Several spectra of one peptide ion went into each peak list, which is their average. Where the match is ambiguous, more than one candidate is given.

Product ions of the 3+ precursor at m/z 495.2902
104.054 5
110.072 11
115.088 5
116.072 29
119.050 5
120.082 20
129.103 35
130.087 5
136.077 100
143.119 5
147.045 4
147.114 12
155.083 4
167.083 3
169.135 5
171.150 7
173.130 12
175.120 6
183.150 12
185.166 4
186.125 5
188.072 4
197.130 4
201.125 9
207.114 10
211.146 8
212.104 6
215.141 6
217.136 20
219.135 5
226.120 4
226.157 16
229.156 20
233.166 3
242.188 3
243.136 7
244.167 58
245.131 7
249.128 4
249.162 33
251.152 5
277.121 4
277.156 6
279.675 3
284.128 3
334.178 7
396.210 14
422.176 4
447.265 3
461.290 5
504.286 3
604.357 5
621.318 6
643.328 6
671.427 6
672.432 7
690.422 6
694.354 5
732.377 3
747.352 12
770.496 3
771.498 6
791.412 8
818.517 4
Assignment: YLEFLKGYLIPK (prob. 90%)
PTMs: none
Formula: C75H114N14O17
Matched intensity: 47%
From protein: Serine/threonine kinase YeaG (yeaG, P0ACY3)
Location: 467-478
Order taken from the database: Y1-L2, E3-L5, G7-I10
Labelled peaks: 120.082 immonium F | 129.103 y1-H2O | 130.087 y1-NH3 | 136.077 immonium Y | 147.114 y1 | 226.157 y2-H2O | 244.167 y2 | 249.162 a2 | 277.156 b2 | 334.178 GYL internal | 447.265 GYLI internal | 604.357 y10^2 | 690.422 y6 | 818.517 y7

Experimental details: The sample originates from Escherichia coli. Acquired with HCD fragmentation.